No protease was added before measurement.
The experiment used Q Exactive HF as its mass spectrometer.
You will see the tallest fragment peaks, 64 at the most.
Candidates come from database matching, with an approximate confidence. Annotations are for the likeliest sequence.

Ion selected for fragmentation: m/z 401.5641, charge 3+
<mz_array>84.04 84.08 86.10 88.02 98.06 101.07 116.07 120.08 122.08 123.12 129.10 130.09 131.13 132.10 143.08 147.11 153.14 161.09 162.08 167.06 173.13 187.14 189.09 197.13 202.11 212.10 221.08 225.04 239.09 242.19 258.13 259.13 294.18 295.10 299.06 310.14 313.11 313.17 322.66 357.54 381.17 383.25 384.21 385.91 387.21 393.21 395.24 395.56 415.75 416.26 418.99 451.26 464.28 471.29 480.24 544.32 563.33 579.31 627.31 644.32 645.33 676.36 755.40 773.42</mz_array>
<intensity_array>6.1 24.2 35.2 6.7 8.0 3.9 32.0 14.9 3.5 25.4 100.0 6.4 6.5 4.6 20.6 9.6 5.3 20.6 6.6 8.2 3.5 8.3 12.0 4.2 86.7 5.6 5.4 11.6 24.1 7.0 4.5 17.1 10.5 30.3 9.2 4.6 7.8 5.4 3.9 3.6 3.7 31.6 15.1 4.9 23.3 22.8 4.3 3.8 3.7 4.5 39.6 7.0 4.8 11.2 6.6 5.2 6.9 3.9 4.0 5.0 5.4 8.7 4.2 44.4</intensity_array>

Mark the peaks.
y1 147.11, y2 294.18, y3++ 197.13, y4 464.28, y5 579.31, y6 676.36, y7 773.42, y7++ 387.21, y8++ 451.26, b2 189.09, y1-H2O 129.10, y1-NH3 130.09, y7-H2O 755.40, a2 161.09, prec-H2O+++ 395.56, PPD internal 310.14, PPDA internal 381.17, PPDAV internal 480.24, PPDAVF internal 627.31, immonium K-NH3 84.08, immonium L/I 86.10, immonium F 120.08

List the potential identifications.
{"STLKPPDAVFK": "99%"}

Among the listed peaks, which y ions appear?
y1, y2, y3, y4, y5, y6, y7 and y8.